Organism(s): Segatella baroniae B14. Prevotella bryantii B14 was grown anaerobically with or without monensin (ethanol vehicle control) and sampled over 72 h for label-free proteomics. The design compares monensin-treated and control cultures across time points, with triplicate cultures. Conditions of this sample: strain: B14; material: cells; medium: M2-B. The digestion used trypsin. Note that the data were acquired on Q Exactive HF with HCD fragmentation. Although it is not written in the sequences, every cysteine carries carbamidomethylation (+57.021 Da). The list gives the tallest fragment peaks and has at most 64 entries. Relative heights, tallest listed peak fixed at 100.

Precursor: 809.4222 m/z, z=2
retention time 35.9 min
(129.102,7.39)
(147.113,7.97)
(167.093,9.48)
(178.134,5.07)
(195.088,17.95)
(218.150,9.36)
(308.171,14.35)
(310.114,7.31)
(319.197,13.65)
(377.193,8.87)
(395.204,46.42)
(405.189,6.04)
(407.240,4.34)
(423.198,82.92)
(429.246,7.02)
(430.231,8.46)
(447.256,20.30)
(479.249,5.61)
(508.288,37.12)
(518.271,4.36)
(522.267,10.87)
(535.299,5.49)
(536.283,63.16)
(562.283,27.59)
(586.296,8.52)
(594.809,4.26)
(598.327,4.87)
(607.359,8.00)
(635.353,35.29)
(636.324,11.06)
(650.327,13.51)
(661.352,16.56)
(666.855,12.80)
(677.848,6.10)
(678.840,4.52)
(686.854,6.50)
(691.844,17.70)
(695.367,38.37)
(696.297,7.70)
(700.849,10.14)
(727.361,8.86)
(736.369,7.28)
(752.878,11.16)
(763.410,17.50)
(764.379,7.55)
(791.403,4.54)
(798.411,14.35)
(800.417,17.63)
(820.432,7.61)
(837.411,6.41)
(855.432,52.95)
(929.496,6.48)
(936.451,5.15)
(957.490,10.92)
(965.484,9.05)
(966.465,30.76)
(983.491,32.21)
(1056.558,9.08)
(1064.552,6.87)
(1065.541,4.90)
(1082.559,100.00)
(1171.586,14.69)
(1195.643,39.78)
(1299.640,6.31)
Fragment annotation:
y1 +K: 147.113
y2 +A: 218.150
y3 +T: 319.197
y4 +Q: 447.256
y5 +D: 562.283
y6 +V: 661.352
y7 +H: 798.411
y8 +G: 855.432
y9 +Q: 983.491
y10 +V: 1082.559
y11 +I: 1195.643
y11++: 598.327
y12++ +H: 666.855
y13++ +G: 695.367
y14++ +D: 752.878
b4: 423.198
b5 +I: 536.283
b6 +V: 635.353
b7 +Q: 763.410
b8 +G: 820.432
b9 +H: 957.490
b9++: 479.249
b10 +V: 1056.558
b11 +D: 1171.586
b11++: 586.296
b12 +Q: 1299.640
b12++: 650.327
b13++ +T: 700.849
b14++ +A: 736.369
y1-H2O: 129.102
y4-H2O: 429.246
y4-NH3: 430.231
y9-H2O: 965.484
y9-NH3: 966.465
y10-H2O: 1064.552
y10-NH3: 1065.541
y13-NH3++: 686.854
b4-H2O: 405.189
b5-H2O: 518.271
b13-H2O++: 691.844
b14-H2O++: 727.361
a4: 395.204
a5: 508.288
a6: 607.359
a9: 929.496
precursor-H2O++: 800.417
internal-GH-CO: 167.093
internal-GH: 195.088
internal-GHI: 308.171
internal-DGH: 310.114
internal-GHIV: 407.240
Assignment: LDGHIVQGHVDQTAK (0.99)
Calculated monoisotopic mass: 1616.8271 Da
Precursor error: +1.7 ppm
Matched intensity: 92%
Bond coverage: 14 of 14
Protein match: Riboflavin synthase (ribE, D8DYZ3)
Neutral mass: 1616.830 Da